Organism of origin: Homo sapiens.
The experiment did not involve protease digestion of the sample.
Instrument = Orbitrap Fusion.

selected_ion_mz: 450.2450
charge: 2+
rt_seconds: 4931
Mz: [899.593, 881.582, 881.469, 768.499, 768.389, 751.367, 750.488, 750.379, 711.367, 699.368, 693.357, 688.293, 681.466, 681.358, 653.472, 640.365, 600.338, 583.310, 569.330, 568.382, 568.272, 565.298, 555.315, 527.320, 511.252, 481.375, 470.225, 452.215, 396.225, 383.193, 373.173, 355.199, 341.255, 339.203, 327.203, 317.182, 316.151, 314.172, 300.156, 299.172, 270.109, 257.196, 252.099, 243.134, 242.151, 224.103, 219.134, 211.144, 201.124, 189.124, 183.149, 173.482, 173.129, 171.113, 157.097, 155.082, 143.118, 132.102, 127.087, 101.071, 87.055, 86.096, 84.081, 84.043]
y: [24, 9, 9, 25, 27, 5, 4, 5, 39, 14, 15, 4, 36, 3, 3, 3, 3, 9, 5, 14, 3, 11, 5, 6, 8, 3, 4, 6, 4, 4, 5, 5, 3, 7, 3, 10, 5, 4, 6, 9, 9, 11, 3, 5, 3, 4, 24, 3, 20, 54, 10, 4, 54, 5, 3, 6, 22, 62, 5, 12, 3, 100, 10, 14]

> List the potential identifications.
SLDGPLQGL (confidence 99%)

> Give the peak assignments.
mz,ion
132.102,y(1)
189.124,y(2)
317.182,y(3)
527.320,y(5)
699.368,y(7)
201.124,b(2)
316.151,b(3)
373.173,b(4)
470.225,b(5)
583.310,b(6)
711.367,b(7)
768.389,b(8)
171.113,y(2)-H2O
299.172,y(3)-H2O
300.156,y(3)-NH3
681.358,y(7)-H2O
452.215,b(5)-H2O
565.298,b(6)-H2O
693.357,b(7)-H2O
750.379,b(8)-H2O
751.367,b(8)-NH3
173.129,a(2)
555.315,a(6)
127.087,internal GP-CO
155.082,internal GP
183.149,internal PL-CO
211.144,internal PL
242.151,internal LQ
270.109,internal DGP
339.203,internal PLQ
383.193,internal LDGP
396.225,internal GPLQ
84.043,Q-NH3 immonium
86.096,L/I immonium
101.071,Q immonium

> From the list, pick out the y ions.
y1, y2, y3, y5 and y7.

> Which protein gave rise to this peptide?
GPI-anchor transamidase component GPAA1 (GPAA1, O43292), residues 279 to 287.